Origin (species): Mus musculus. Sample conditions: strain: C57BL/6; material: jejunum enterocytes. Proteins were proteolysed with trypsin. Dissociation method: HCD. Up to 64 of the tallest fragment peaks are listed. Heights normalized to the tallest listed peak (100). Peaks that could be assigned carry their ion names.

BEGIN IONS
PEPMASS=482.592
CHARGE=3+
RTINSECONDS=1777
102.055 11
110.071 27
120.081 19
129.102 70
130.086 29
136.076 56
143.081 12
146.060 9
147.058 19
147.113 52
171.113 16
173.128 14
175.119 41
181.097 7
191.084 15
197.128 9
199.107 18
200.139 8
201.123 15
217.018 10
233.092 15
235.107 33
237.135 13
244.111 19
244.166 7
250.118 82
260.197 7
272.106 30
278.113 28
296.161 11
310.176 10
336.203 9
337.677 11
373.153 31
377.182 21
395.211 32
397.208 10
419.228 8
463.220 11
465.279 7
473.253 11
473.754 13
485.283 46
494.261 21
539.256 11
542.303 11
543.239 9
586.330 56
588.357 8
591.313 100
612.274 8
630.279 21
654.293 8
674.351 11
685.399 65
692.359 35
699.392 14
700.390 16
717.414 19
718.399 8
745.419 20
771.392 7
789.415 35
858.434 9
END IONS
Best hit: no peptide assigned
Precursor neutral mass: 1444.754 Da